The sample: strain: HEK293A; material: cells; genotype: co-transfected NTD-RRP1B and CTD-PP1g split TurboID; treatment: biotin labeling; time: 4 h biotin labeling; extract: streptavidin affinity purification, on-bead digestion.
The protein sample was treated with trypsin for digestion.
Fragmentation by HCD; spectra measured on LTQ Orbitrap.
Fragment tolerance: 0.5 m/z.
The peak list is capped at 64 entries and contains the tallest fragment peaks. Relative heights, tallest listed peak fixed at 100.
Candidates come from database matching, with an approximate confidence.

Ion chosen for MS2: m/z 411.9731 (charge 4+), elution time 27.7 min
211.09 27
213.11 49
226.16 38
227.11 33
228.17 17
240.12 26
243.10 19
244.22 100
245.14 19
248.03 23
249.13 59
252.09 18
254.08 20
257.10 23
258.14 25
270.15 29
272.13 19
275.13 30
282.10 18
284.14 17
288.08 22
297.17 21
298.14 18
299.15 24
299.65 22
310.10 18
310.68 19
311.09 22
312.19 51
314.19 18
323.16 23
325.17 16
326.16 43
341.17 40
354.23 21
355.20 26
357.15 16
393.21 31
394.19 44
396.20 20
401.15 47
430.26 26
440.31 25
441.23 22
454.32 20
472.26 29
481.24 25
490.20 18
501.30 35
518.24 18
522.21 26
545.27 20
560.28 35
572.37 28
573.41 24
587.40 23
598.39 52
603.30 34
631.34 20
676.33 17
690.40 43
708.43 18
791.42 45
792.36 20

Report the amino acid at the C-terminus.
Arginine (R).

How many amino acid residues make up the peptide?
15 amino acid residues.

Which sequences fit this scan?
ALIGDDVGLTSYKHR
Assignment confidence: firm, 99%

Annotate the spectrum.
270.15: a3; 312.19: y2; 355.20: b4; 440.31: y3; 481.24: y8^2+; 603.30: y4; 690.40: y5; 791.42: y6; 792.36: y6 M+1

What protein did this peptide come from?
Nuclear cap-binding protein subunit 3 (NCBP3, Q53F19), residues 317 to 331.